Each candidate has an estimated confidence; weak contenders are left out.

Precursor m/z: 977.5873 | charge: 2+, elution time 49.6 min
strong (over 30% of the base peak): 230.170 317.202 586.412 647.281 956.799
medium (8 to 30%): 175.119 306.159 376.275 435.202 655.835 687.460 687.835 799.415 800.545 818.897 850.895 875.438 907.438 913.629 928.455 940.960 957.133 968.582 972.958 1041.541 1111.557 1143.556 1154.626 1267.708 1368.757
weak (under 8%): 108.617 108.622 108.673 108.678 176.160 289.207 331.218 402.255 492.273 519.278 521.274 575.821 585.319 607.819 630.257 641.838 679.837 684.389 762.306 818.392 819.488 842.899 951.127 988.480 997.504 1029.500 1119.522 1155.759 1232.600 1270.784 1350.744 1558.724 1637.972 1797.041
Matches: {"[TMT6plex]-SPGNVDEIILTPIK[TMT6plex]": "near certain"}
Bond coverage: 10 of 13 | From protein: ABC transporter substrate-binding protein (DQK91_19555, A0A6P1ZEQ2) | Position in protein: 215-228 | Species: Oceanidesulfovibrio marinus | Stretches of unproven order: P2-N4, P12-I13
Peak assignments: whole tag (230.170), a1 (289.207), b1 (317.202), y1 (376.275), b4 (585.319), y3 (586.412), b5 (684.389), y4 (687.460), b6 (799.415), y5 (800.545), y13++ (819.488), y6 (913.629), b7 (928.455), prec-H2O++ (968.582), b8 (1041.541), b9 (1154.626), y8 (1155.759), b10 (1267.708), y9 (1270.784), b11-H2O (1350.744), b11 (1368.757), y13 (1637.972)

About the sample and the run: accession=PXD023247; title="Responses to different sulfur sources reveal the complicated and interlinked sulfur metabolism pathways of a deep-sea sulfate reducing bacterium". Sample origin: Oceanidesulfovibrio marinus. The sample: run type: fraction series; strain: CS1; material: cells. Digestion protease: trypsin. Instrument used: Q Exactive Plus. Fragmentation used: HCD.